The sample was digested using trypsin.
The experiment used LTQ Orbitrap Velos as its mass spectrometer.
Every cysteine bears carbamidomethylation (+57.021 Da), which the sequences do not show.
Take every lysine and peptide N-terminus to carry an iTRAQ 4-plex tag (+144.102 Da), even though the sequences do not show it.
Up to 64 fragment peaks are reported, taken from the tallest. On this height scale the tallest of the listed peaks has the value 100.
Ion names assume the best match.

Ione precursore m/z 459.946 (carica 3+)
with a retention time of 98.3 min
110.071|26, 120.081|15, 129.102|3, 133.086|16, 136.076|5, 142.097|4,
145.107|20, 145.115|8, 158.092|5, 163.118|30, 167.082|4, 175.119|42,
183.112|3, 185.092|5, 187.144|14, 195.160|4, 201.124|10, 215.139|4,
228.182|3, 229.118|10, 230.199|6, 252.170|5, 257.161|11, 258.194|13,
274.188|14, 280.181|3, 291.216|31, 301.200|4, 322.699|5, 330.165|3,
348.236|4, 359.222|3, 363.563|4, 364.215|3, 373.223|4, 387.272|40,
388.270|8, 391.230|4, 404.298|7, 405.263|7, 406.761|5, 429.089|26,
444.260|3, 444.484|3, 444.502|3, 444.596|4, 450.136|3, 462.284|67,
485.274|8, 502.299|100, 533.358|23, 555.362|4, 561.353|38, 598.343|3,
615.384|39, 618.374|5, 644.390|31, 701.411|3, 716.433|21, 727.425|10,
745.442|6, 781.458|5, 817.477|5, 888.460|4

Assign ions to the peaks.
y1 = 175.119; y2 = 274.188; y3 = 387.272; y4 = 502.299; y5 = 615.384; y6 = 716.433; y7 = 817.477; b1 = 258.194; b2 = 405.263; b3 = 462.284; b4 = 561.353; y1-NH3 = 158.092; y2-NH3 = 257.161; y4-NH3 = 485.274; b5-H2O = 644.390; b6-H2O = 745.442; a1 = 230.199; a4 = 533.358; internal VT-H2O = 183.112; internal TL-CO = 187.144; internal VT = 201.124; internal TL = 215.139; internal LD = 229.118; internal TLD = 330.165; Imm-F = 120.081

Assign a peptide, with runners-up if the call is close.
1. IFGVTTLDIVR (near certain, 99%)

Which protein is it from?
Malate dehydrogenase, mitochondrial (MDH2, P40926), residues 166 to 176.

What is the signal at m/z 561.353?
The ion b4 accounts for m/z 561.353: the first 4 residues (IFGV), charge 1+.

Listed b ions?
b1, b2, b3 and b4.